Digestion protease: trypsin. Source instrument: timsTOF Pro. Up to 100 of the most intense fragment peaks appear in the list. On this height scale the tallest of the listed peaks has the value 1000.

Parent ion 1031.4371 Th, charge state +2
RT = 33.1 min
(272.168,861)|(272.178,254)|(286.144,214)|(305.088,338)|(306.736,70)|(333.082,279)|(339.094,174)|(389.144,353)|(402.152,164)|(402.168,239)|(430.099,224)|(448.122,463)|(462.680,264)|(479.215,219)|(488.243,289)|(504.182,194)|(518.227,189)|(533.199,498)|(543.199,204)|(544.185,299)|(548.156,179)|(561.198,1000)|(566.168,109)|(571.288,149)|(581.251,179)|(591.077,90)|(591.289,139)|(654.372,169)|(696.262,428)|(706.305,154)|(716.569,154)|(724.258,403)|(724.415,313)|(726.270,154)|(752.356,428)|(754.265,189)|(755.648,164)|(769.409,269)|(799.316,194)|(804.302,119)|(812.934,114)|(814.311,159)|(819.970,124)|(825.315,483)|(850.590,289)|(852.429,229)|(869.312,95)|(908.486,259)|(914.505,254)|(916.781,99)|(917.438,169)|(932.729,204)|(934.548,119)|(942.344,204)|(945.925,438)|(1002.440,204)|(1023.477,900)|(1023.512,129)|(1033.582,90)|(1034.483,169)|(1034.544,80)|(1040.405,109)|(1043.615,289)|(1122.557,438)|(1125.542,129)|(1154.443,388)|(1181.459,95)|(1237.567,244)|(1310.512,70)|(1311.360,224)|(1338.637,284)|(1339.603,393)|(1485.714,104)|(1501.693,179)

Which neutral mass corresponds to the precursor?
2060.860 Da = 2 × (m/z − 1.00728).

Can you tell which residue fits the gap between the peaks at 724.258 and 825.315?
A residue mass of 101.048, that of threonine (T), matches the observed gap of 101.057.

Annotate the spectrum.
y2 (272.17), y4 (488.24), y6 (752.36), y9 (1023.48), y10 (1122.56), y11 (1237.57), y12 (1338.64), y13 (1501.69), b3 (333.08), b4 (448.12), b5 (561.20), b6 (724.26), b7 (825.32), b10 (1154.44), b12 (1310.51), y5-H2O (571.29), b4-H2O (430.10), a3 (305.09), a5 (533.20), a6 (696.26), YTDV internal (479.22)

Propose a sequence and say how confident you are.
GDC(+57.02)DIYTDVDGVYTTDPR
Posterior probability: 99%

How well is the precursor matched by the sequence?
The computed m/z is 1031.4389; the error is therefore -1.8 ppm.